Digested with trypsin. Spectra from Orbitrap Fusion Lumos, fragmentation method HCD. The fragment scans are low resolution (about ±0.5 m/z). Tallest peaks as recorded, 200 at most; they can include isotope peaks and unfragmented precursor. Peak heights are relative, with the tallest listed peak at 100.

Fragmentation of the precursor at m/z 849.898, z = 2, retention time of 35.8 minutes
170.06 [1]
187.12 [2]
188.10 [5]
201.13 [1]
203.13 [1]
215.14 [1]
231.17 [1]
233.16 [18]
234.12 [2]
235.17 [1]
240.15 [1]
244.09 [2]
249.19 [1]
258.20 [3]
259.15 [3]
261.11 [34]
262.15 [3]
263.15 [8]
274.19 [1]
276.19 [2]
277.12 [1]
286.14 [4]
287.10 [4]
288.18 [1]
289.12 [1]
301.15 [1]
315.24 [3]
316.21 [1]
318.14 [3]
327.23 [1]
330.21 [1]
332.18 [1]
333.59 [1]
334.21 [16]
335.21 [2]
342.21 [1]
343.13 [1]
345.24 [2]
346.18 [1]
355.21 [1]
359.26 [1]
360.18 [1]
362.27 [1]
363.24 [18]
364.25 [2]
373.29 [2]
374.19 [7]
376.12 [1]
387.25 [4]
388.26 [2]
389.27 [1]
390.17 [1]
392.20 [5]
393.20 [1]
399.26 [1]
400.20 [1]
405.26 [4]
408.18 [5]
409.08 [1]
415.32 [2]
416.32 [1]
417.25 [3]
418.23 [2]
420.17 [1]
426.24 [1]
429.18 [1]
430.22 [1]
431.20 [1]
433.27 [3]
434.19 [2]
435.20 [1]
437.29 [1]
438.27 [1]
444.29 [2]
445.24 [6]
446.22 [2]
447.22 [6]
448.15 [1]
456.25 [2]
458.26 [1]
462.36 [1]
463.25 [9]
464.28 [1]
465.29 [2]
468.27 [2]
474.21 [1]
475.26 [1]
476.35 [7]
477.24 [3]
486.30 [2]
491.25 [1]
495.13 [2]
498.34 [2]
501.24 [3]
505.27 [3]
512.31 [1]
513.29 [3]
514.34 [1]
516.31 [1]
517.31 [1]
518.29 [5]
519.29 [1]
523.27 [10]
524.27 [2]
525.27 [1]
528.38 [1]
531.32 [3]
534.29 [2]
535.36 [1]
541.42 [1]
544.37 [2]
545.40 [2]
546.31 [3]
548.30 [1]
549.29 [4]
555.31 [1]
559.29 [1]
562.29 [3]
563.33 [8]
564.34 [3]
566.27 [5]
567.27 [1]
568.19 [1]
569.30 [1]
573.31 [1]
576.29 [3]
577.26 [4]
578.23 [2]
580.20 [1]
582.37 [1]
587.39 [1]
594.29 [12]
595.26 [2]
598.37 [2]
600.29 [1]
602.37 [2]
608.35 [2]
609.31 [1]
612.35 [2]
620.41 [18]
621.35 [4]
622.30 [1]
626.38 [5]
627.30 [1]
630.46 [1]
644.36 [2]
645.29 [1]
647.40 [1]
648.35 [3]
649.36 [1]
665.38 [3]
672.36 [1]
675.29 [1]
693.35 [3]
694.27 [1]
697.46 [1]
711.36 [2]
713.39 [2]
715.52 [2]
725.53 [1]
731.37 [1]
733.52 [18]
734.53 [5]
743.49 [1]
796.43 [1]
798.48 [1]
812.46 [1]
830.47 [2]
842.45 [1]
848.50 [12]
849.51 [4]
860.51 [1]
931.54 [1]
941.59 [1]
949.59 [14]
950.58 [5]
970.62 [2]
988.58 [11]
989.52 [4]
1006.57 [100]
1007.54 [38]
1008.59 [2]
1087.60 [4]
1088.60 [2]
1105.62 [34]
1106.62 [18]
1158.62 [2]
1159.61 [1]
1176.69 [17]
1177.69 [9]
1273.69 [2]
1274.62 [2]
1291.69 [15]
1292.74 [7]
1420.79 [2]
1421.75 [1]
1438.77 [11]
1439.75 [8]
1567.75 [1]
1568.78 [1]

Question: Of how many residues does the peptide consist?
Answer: Peptide length = 16 residues.

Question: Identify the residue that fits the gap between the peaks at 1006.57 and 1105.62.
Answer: Gap 99.05: valine (V), residue mass 99.07.

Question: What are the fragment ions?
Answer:
233.16 a2
258.20 y2-H2O
259.15 y2-NH3
261.11 b2
345.24 y3-H2O
363.24 y3
364.25 y3 M+1
408.18 b3
409.08 b3 M+1
476.35 y4
477.24 y4 M+1
505.27 b4-H2O
523.27 b4
524.27 b4 M+1
546.31 y5-NH3
563.33 y5
564.34 y5 M+1
566.27 a5
576.29 b5-H2O
577.26 b5-NH3
578.23 b5-NH3 M+1
594.29 b5
595.26 b5 M+1
620.41 y6
621.35 y6 M+1
665.38 a6
693.35 b6
694.27 b6 M+1
715.52 y7-H2O
733.52 y7
734.53 y7 M+1
949.59 y9
950.58 y9 M+1
988.58 y10-H2O
1006.57 y10
1007.54 y10 M+1
1087.60 y11-H2O
1105.62 y11
1106.62 y11 M+1
1176.69 y12
1177.69 y12 M+1
1273.69 y13-H2O
1274.62 y13-H2O M+1
1291.69 y13
1292.74 y13 M+1
1438.77 y14
1439.75 y14 M+1

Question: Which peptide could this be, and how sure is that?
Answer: MEFDAVGTDLGSISEK, 99%